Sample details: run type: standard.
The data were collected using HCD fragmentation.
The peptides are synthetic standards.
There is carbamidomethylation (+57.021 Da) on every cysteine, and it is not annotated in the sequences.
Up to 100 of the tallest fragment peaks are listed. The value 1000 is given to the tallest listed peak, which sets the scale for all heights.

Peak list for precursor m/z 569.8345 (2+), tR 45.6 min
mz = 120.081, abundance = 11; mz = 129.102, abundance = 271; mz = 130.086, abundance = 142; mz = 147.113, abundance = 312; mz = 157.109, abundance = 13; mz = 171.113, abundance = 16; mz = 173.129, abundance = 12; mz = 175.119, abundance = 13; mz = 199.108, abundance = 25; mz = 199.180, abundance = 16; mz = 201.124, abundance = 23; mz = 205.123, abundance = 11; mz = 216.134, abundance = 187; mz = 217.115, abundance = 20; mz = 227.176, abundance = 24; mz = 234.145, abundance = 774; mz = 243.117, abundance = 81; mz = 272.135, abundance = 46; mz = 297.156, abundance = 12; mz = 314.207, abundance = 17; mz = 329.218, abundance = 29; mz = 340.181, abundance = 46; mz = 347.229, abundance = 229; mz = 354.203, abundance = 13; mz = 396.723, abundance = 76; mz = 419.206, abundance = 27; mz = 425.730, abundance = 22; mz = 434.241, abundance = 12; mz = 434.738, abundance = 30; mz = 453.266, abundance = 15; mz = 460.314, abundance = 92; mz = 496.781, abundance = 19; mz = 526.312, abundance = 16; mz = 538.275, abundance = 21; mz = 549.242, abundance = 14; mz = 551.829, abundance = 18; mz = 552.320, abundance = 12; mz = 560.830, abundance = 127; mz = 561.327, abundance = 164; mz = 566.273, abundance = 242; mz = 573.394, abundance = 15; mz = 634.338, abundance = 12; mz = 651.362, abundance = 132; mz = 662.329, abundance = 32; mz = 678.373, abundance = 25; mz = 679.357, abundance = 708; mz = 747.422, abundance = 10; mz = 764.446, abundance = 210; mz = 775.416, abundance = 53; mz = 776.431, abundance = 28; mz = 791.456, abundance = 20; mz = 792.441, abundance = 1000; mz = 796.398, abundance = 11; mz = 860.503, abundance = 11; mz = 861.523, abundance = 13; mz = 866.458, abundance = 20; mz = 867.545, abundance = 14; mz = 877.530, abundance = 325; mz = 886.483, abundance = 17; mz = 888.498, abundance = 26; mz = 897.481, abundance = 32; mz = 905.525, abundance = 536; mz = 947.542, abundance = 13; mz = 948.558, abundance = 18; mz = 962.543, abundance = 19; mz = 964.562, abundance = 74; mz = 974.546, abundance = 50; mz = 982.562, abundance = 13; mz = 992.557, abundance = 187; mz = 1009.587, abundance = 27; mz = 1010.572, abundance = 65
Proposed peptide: RDFFILLSK
Match confidence: 0.99
Formula: C55H87N13O13 | Monoisotopic mass: 1137.6546 Da | Error: -0.2 ppm | Share of listed intensity explained: 91% | Order not shown by the fragments: none
Peak labels: 147.113 y1, 234.145 y2, 347.229 y3, 460.314 y4, 573.394 y5, 982.562 y8, 272.135 b2, 419.206 b3, 566.273 b4, 679.357 b5, 340.181 b5(2+), 792.441 b6, 396.723 b6(2+), 905.525 b7, 453.266 b7(2+), 992.557 b8, 496.781 b8(2+), 129.102 y1-H2O, 130.086 y1-NH3, 216.134 y2-H2O, 217.115 y2-NH3, 329.218 y3-H2O, 549.242 b4-NH3, 662.329 b5-NH3, 775.416 b6-NH3, 888.498 b7-NH3, 974.546 b8-H2O, 538.275 a4, 651.362 a5, 764.446 a6, 877.530 a7, 964.562 a8, 560.830 precursor-H2O(2+), 561.327 precursor-NH3(2+), 173.129 internal LS-CO, 199.180 internal IL-CO, 201.124 internal LS, 227.176 internal IL, 314.207 internal LLS, 120.081 imm F